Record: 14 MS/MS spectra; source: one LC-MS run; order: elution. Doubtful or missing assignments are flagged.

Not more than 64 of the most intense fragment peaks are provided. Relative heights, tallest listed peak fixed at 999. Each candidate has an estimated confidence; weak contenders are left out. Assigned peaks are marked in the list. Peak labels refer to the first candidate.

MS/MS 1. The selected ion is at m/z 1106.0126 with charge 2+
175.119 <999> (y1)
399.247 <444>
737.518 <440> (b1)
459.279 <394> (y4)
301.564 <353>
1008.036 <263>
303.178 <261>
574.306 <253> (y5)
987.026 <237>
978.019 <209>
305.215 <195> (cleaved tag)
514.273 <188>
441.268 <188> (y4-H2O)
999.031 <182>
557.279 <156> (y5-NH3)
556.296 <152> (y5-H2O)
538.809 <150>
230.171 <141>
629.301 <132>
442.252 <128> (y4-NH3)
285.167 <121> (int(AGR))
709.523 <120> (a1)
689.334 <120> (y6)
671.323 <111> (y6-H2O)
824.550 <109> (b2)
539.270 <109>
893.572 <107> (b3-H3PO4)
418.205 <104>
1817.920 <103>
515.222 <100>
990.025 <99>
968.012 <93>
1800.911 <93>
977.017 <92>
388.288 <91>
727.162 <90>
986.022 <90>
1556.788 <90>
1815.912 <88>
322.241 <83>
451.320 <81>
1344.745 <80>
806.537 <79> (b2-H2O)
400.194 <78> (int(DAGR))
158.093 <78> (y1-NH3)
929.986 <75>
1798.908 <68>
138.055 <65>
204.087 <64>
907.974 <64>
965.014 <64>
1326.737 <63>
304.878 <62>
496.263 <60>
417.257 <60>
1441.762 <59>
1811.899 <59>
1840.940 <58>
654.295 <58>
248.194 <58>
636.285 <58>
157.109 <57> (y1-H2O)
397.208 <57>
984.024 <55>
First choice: [TMTpro]-K[TMTpro]SS[Phospho]TS[Phospho]FDDDAGRR selected as M+1
Certainty: very low
Lower-ranked matches: [TMTpro]-K[TMTpro]SST[Phospho]S[Phospho]FDDDAGRR selected as M+1, very low; [TMTpro]-K[TMTpro]SS[Phospho]T[Phospho]SFDDDAGRR selected as M+1, very low
The fragments leave the site open.
Species: Mus musculus

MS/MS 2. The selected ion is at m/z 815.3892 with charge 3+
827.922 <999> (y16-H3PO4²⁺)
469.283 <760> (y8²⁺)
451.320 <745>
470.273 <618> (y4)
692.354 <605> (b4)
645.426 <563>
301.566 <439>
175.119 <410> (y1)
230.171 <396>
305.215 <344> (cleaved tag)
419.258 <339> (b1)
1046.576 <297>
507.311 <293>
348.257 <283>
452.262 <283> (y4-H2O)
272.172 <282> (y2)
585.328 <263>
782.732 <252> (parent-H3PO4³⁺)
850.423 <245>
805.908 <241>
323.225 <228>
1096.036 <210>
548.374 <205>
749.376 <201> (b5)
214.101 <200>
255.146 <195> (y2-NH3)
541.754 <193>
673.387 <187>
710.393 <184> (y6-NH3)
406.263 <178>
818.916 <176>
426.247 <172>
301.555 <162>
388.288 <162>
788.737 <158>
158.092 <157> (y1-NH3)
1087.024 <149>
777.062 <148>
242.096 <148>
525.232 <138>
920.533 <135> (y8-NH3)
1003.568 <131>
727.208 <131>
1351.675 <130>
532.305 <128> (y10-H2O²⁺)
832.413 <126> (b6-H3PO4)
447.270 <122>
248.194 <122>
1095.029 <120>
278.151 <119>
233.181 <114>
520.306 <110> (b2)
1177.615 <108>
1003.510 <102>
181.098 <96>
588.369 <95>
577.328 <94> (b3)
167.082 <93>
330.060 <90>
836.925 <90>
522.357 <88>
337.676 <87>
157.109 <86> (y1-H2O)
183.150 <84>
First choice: [TMTpro]-NTGN[Deamidated]GT[Phospho]QSSMGSPLTRPTPR
Certainty: fairly high
Elemental formula: C90[13C]7H164N29[15N]2O38PS
Species: Mus musculus

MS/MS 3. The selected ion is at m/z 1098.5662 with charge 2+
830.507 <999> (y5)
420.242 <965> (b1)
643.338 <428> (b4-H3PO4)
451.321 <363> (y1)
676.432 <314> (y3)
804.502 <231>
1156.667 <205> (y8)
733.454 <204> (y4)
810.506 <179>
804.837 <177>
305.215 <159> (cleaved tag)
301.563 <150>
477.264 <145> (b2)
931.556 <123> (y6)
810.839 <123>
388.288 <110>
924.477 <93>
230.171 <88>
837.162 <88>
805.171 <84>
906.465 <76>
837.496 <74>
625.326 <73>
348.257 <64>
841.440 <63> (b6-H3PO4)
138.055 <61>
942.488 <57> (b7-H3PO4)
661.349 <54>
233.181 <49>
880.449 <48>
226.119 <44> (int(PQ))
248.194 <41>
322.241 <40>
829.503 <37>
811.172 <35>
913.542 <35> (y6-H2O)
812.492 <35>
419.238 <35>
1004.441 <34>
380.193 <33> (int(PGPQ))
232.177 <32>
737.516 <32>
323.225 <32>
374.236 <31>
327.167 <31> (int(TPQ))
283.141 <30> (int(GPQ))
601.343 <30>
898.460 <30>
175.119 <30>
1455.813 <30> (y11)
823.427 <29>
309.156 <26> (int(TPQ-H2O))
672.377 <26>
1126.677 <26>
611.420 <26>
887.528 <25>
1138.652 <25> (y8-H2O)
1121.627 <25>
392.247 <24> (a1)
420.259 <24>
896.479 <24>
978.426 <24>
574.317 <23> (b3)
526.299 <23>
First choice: [TMTpro]-N[Deamidated]GPS[Phospho]PTTPQTPGPQK[TMTpro]
Certainty: medium

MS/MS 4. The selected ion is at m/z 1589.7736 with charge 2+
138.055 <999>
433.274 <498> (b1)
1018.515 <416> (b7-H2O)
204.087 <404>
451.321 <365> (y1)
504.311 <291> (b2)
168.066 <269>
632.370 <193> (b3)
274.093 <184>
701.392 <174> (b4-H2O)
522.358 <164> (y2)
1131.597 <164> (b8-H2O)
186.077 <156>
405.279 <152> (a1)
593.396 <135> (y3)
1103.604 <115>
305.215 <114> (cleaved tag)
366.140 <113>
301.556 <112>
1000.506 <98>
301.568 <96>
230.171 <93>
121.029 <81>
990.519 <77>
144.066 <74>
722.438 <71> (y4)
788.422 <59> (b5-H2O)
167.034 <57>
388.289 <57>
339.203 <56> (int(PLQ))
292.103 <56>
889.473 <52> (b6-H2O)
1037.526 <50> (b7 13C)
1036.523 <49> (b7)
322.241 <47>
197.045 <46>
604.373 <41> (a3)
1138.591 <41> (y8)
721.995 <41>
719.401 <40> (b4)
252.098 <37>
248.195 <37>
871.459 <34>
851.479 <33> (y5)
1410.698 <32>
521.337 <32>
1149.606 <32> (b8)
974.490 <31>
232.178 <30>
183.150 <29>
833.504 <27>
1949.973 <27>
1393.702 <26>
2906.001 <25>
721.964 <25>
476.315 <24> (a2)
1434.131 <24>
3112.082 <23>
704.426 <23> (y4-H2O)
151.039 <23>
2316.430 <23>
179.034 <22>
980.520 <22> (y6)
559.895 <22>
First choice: [TMTpro]-QAQSSTEIPLQAES[Phospho]GQGTEEEAAK[TMTpro] selected as M+1
Certainty: very low
Lower-ranked matches: [TMTpro]-QAQSS[Phospho]TEIPLQAESGQGTEEEAAK[TMTpro] selected as M+1, very low; [TMTpro]-QAQSSTEIPLQAES[Phospho]GQ[Deamidated]GTEEEAAK[TMTpro], very low; [TMTpro]-QAQSSTEIPLQ[Deamidated]AES[Phospho]GQGTEEEAAK[TMTpro], very low
Species: Mus musculus

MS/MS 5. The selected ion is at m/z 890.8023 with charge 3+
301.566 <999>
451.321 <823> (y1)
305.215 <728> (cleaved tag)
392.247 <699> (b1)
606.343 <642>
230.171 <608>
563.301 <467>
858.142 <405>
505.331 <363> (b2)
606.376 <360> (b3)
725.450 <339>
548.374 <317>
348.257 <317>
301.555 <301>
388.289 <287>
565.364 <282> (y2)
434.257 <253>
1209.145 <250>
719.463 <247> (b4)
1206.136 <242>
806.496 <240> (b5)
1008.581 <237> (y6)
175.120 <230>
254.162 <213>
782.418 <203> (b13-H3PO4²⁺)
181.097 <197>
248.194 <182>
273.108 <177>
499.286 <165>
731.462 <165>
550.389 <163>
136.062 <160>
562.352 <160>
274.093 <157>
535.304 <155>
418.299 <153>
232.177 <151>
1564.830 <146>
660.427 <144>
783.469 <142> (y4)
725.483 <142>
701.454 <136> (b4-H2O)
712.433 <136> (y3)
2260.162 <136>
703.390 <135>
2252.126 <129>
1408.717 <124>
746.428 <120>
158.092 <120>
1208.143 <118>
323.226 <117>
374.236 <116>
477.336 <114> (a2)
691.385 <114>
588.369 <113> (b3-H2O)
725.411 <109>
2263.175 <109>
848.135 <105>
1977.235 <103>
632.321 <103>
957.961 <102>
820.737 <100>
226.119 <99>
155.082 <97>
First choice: [TMTpro]-SLTISAS[Phospho]GSTTRDPQAFNK[TMTpro] selected as M+1
Certainty: low
Lower-ranked matches: [TMTpro]-SLTISASGS[Phospho]TTRDPQAFNK[TMTpro] selected as M+1, very low; [TMTpro]-SLTISASGST[Phospho]TRDPQAFNK[TMTpro] selected as M+1, very low; [TMTpro]-SLTISASGSTT[Phospho]RDPQAFNK[TMTpro] selected as M+1, very low
The fragments leave the site open.
Species: Mus musculus

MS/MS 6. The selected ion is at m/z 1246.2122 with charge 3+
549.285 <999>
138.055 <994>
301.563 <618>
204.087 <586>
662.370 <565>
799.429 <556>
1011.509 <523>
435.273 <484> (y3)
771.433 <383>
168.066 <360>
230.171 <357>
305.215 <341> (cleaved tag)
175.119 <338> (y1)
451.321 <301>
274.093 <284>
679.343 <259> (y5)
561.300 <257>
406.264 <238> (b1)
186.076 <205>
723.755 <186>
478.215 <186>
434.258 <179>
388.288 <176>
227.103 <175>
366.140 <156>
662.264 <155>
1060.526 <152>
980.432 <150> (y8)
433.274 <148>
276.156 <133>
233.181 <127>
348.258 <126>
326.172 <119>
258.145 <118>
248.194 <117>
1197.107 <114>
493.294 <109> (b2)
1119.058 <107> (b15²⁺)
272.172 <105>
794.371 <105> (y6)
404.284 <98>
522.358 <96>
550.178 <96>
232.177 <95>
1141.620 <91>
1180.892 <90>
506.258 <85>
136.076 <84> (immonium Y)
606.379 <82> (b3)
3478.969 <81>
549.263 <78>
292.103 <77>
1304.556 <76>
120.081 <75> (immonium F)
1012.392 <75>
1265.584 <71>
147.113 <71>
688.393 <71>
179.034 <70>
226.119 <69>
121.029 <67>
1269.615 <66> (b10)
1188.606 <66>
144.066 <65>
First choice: [TMTpro]-TSIGSSSSEEYK[TMTpro]QEDS[Phospho]QGS[Phospho]GEDEDFIR selected as M+1
Certainty: low
Lower-ranked matches: [TMTpro]-TSIGS[Phospho]SSSEEYK[TMTpro]QEDS[Phospho]QGSGEDEDFIR selected as M+1, very low; [TMTpro]-TSIGS[Phospho]SSSEEYK[TMTpro]QEDSQGS[Phospho]GEDEDFIR selected as M+1, very low
The fragments leave the site open.

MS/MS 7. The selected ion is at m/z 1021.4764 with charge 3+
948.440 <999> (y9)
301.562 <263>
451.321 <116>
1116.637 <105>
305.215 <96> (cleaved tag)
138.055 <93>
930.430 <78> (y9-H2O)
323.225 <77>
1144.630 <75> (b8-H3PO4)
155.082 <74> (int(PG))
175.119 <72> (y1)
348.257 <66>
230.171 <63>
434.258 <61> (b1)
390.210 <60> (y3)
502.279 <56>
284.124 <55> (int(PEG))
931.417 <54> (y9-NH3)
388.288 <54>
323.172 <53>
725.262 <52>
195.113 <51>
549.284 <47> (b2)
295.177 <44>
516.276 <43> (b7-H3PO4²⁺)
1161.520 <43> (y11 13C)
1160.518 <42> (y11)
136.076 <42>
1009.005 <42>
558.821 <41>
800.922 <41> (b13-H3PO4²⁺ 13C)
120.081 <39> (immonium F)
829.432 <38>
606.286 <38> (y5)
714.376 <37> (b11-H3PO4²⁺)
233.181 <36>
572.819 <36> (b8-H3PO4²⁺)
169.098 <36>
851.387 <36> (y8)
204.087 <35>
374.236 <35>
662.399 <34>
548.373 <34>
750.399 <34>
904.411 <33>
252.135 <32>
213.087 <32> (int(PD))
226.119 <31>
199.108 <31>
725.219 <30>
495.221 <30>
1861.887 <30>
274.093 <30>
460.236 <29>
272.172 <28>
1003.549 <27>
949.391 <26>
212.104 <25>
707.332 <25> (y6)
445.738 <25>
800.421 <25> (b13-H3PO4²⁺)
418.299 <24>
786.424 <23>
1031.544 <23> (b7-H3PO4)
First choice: [TMTpro]-EDSRGS[Phospho]LIPEGATGFPDPGSTSENTR selected as M+1
Certainty: low
Lower-ranked matches: [TMTpro]-EDS[Phospho]RGSLIPEGATGFPDPGSTSENTR selected as M+1, very low
The fragments leave the site open.
Species: Mus musculus

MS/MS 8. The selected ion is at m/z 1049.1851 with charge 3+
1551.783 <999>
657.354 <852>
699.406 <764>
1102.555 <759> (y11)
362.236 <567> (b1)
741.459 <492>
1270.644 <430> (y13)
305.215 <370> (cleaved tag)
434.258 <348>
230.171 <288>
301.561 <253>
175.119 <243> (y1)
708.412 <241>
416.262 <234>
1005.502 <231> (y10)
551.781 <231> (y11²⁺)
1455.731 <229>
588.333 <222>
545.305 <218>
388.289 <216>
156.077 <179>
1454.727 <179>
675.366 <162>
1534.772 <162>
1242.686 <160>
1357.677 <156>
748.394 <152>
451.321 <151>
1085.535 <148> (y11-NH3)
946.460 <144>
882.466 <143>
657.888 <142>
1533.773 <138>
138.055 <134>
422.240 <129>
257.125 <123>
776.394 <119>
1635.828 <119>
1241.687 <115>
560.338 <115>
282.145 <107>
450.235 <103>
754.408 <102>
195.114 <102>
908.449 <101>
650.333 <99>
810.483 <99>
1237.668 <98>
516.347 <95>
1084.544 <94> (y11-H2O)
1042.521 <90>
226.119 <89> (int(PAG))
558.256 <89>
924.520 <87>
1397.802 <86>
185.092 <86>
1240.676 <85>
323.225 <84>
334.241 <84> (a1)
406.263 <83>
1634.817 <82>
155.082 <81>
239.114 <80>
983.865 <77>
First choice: [+304.2071]-GSVLAVC[+58.0055]ETAASAQPAGPAPARAASGGC[+58.0055]VR
Certainty: very low
Lower-ranked matches: [+304.2071]-PSPVGEGPQVPSNM[+15.9949]TFDRHGASWGASR selected as M+1, very low
More than one sequence is compatible with the scan.

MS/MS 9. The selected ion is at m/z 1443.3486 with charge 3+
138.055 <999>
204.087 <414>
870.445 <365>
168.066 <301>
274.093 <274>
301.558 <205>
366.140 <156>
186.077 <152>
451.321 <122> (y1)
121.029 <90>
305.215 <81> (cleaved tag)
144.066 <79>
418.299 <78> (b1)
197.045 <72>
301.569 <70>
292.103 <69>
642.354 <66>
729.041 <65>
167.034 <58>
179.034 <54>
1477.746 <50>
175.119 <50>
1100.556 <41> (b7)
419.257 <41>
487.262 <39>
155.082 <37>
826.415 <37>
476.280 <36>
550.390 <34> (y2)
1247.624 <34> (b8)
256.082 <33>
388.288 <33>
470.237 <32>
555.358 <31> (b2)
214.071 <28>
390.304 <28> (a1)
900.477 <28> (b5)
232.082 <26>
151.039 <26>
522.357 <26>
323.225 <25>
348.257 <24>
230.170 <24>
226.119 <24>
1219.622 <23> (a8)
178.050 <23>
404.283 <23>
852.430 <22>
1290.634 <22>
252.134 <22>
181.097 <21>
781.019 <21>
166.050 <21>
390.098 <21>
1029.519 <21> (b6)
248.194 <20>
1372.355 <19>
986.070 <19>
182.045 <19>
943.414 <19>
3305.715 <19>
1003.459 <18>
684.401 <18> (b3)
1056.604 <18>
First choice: [TMTpro]-LHESEEAFIPDDSSQYRT[Phospho]PS[Phospho]PGEQQQVQEVK[TMTpro] selected as M+1
Certainty: very low
Lower-ranked matches: [TMTpro]-LHESEEAFIPDDS[Phospho]SQYRTPS[Phospho]PGEQQQVQEVK[TMTpro] selected as M+1, very low; [TMTpro]-LHESEEAFIPDDSS[Phospho]QYRTPS[Phospho]PGEQQQVQEVK[TMTpro] selected as M+1, very low; [TMTpro]-LHESEEAFIPDDS[Phospho]SQYRT[Phospho]PSPGEQQQVQEVK[TMTpro] selected as M+1, very low
The fragments leave the site open.

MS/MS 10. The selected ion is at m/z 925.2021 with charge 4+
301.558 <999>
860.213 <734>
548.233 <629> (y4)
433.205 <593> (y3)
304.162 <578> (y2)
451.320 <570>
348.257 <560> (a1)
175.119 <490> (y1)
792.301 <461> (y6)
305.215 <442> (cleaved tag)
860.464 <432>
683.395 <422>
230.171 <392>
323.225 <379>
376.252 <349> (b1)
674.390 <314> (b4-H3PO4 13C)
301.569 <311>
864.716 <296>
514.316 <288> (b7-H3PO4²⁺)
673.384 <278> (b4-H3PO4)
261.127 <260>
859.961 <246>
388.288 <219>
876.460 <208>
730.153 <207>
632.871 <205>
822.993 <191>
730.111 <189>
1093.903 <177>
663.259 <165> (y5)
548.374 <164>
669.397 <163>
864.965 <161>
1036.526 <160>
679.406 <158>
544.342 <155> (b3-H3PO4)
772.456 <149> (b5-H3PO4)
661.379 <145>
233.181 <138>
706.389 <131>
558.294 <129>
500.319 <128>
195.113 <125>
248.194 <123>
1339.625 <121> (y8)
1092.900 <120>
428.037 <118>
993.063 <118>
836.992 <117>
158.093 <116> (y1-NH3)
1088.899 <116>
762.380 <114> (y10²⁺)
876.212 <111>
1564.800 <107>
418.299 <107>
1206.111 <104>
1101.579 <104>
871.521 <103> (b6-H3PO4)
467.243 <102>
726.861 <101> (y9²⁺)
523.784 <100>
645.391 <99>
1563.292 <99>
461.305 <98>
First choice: [TMTpro]-AVS[Phospho]EVVRPAST[Phospho]PPIM[Oxidation]ASAIK[TMTpro]DEDDEER selected as M+1
Certainty: medium
Lower-ranked matches: [TMTpro]-AVS[Phospho]EVVRPAS[Phospho]TPPIM[Oxidation]ASAIK[TMTpro]DEDDEER selected as M+1, very low; [TMTpro]-AVS[Phospho]EVVRPASTPPIM[Oxidation]AS[Phospho]AIK[TMTpro]DEDDEER selected as M+1, very low
The fragments leave the site open.
Species: Mus musculus

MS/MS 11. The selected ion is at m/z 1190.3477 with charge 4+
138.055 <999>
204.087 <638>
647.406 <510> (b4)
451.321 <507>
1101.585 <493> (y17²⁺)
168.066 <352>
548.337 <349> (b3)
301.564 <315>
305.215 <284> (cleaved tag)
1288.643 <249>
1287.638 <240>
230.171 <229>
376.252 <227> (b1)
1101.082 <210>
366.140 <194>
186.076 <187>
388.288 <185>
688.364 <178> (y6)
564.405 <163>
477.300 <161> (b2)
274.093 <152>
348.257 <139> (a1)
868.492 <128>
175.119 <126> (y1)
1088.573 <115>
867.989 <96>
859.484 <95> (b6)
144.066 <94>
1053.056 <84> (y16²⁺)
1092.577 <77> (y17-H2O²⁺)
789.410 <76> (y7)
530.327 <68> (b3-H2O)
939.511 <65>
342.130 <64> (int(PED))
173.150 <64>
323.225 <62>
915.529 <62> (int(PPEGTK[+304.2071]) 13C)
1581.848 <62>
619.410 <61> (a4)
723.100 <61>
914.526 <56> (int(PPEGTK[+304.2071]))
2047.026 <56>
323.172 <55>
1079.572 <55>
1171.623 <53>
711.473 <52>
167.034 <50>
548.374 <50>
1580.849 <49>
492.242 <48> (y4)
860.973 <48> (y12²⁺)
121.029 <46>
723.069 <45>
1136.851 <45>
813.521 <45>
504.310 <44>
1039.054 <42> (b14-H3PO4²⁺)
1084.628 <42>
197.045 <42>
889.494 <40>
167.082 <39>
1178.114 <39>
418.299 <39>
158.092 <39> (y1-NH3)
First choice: [+304.2071]-ATAVPDS[+79.9663]LC[+58.0055]K[+304.2071]TPEDIST[+79.9663]PPEGTK[+304.2071]PC[+58.0055]LQTPVTSER selected as M+1
Certainty: low
Lower-ranked matches: [+304.2071]-ATAVPDSLC[+58.0055]K[+304.2071]T[+79.9663]PEDIST[+79.9663]PPEGTK[+304.2071]PC[+58.0055]LQTPVTSER selected as M+1, very low; [+304.2071]-ATAVPDS[+79.9663]LC[+58.0055]K[+304.2071]TPEDIS[+79.9663]TPPEGTK[+304.2071]PC[+58.0055]LQTPVTSER selected as M+1, very low; [+304.2071]-ATAVPDSLC[+58.0055]K[+304.2071]T[+79.9663]PEDIS[+79.9663]TPPEGTK[+304.2071]PC[+58.0055]LQTPVTSER selected as M+1, very low
The fragments leave the site open.

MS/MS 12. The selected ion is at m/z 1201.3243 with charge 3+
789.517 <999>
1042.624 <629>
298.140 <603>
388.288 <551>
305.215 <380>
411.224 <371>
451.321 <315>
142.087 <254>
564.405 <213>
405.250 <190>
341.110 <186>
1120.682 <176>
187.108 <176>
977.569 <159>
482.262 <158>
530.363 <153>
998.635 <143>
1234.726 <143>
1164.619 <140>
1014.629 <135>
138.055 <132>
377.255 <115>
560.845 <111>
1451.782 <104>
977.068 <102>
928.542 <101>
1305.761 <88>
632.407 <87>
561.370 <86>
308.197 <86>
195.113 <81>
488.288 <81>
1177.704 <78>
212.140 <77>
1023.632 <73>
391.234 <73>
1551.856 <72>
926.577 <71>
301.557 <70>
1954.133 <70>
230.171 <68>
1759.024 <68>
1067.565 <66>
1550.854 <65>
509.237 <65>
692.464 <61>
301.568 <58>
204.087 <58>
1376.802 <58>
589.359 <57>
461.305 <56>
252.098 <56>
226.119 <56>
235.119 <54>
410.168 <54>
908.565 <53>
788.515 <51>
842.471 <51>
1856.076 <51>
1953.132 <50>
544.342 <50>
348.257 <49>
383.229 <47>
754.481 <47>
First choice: unidentified

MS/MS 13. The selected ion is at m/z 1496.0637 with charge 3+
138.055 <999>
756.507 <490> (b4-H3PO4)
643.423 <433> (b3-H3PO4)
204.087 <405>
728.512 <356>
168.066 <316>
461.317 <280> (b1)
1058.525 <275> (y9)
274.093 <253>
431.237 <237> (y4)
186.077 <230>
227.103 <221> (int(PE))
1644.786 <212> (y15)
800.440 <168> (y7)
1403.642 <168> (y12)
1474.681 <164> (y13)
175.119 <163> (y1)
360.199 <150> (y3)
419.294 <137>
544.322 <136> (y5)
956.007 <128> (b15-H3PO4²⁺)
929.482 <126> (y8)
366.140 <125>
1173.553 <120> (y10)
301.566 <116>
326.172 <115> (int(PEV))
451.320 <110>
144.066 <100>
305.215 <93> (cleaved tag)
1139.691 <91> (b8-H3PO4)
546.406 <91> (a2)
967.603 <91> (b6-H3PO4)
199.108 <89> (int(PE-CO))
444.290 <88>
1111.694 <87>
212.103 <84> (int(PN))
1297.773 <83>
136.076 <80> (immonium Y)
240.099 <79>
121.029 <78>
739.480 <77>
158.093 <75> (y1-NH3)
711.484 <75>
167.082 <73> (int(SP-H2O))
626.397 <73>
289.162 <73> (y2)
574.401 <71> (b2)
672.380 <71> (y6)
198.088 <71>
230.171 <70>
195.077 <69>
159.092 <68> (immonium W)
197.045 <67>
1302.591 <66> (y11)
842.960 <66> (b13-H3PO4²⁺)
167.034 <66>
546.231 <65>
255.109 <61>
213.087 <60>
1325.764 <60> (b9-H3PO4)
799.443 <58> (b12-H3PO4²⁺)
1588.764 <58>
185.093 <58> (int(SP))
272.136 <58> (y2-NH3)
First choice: [TMTpro]-RLS[Phospho]LPNTAWGSQSPEVASYGGGAAVGLATEDEEQQLAANR selected as M+1
Certainty: fairly high
Elemental formula: C182[13C]7H300N53[15N]2O69P
Species: Mus musculus

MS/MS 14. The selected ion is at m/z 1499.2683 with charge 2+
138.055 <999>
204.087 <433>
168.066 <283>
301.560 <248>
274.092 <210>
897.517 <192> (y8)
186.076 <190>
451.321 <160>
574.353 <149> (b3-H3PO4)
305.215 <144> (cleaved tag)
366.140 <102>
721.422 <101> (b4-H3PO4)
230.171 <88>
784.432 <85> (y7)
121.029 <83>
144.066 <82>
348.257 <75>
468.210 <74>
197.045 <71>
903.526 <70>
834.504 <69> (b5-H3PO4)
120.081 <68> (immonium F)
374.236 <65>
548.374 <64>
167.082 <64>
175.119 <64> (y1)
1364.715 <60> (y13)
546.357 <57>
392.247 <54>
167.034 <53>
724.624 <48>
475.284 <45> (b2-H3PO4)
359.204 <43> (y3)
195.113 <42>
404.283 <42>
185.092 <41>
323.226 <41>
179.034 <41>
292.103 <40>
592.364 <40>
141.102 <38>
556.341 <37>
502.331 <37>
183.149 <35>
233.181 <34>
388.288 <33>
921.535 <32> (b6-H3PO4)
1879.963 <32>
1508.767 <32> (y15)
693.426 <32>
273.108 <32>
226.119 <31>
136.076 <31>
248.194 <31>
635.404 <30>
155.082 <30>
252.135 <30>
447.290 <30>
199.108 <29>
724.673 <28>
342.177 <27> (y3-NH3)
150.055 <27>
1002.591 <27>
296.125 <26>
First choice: [TMTpro]-S[Phospho]TVFLSVGAIEGSPPSADLPSLQPSR selected as M+1
Certainty: low
Lower-ranked matches: [TMTpro]-ST[Phospho]VFLSVGAIEGSPPSADLPSLQPSR selected as M+1, very low
The fragments leave the site open.
Species: Mus musculus

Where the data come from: Species of origin: Mus musculus. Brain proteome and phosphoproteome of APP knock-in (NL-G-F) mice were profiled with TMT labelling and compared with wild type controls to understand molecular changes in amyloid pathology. Recorded for this sample: material: brain. Digestion was done with trypsin. The peptide ions were fragmented by HCD; the mass spectrometer was Q Exactive HF.